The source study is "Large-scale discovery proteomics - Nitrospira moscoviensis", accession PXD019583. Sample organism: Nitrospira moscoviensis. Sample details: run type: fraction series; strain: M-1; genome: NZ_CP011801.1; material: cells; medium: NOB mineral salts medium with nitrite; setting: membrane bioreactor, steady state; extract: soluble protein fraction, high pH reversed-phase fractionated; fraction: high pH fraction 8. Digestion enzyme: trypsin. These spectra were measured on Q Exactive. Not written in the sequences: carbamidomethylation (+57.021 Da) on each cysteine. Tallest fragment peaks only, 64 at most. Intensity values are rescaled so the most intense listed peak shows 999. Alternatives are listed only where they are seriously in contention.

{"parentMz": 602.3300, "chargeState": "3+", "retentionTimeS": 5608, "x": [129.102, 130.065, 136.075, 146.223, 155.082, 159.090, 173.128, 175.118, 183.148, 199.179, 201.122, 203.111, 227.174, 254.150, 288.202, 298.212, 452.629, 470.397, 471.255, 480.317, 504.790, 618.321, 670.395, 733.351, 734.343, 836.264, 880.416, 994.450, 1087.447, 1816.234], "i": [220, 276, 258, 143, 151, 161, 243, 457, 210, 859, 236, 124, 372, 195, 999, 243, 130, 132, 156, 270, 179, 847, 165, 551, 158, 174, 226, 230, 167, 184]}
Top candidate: LLAVTVLTNFDSQDLR - 0.99
Modified residues: none; Theoretical neutral mass: 1803.9731 Da; Precursor error: -2.7 ppm; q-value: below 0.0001; Order not fixed by the main ion series: V4-T8, S12-D14
Peak labels:
288.202,y2
199.179,a2
618.321,y5
733.351,y6
175.118,y1
227.174,b2
480.317,b5-H2O
173.128,int VT-CO
298.212,b3
201.122,int VT
994.450,y8
880.416,y7